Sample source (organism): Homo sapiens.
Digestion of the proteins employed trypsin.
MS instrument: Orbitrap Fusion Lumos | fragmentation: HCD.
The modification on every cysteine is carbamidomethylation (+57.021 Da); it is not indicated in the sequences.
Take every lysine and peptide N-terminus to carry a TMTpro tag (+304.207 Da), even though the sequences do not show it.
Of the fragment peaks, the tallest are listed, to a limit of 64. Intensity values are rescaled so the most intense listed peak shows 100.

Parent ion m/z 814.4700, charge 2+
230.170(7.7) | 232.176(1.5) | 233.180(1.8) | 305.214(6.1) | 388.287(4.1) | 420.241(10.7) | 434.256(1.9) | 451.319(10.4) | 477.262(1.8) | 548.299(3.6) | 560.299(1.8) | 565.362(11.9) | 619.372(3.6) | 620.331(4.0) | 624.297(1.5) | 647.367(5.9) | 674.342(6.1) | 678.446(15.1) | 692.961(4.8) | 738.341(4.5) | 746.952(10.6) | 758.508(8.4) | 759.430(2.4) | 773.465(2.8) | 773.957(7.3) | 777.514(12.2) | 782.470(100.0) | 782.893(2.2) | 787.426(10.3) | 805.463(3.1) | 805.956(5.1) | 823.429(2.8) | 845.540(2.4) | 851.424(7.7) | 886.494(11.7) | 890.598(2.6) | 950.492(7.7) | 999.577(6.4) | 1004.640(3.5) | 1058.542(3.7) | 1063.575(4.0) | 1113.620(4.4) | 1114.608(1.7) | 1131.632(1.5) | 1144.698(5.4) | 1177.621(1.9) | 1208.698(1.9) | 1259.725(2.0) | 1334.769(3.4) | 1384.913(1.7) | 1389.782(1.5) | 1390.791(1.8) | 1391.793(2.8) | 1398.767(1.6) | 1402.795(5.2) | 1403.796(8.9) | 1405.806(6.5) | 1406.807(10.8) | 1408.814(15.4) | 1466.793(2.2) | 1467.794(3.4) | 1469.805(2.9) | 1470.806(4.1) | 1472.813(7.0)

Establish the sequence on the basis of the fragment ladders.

Neutral precursor mass: 1626.925 Da, from m/z 814.4700 at charge 2+.

y ions read from the C-terminal end; the starting point is water plus a proton (19.018):
y1 451.319: +432.301 = K(+304.21)
y2 565.362: +114.043 = N
y3 678.446: +113.084 = L/I
y4 777.514: +99.068 = V
y5 890.598: +113.084 = L/I
y6 1004.640: +114.042 = N
y8 1208.698: +204.058 = a gap consistent with G + M(+15.99)
Interval from the last y ion to the full peptide (MH+): 419.23 = D with the terminal +304.21

From a start of one proton (1.007), the b ions read from the N-terminal end:
b1 420.241: +419.234 = D with the terminal +304.21
b2 477.262: +57.021 = G
b3 624.297: +147.035 = M(+15.99)
b4 738.341: +114.044 = N
b5 851.424: +113.083 = L/I
b6 950.492: +99.068 = V
b7 1063.575: +113.083 = L/I
b8 1177.621: +114.046 = N
The last b ion falls 432.30 short of MH+ minus water, which corresponds to K(+304.21)

This spectrum was matched to DGM[+15.9949]NIVLNK, which has a computed mass of 1626.926 Da. The masses do not tell L from I, so that choice is not read from the ladders.

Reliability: 99%
Peak assignments: y1 = 451.319; y2 = 565.362; y3 = 678.446; y4 = 777.514; y5 = 890.598; y6 = 1004.640; y8 = 1208.698; b1 = 420.241; b2 = 477.262; b3 = 624.297; b4 = 738.341; b5 = 851.424; b6 = 950.492; b7 = 1063.575; b8 = 1177.621; y8-CH4SO = 1144.698; b3-CH4SO = 560.299; b4-CH4SO = 674.342; b5-CH4SO = 787.426; b6-CH4SO = 886.494; b7-CH4SO = 999.577; b8-CH4SO = 1113.620; a5 = 823.429; prec-CH4SO++ = 782.470; prec-H2O++ = 805.463; prec-NH3++ = 805.956; intact tag = 305.214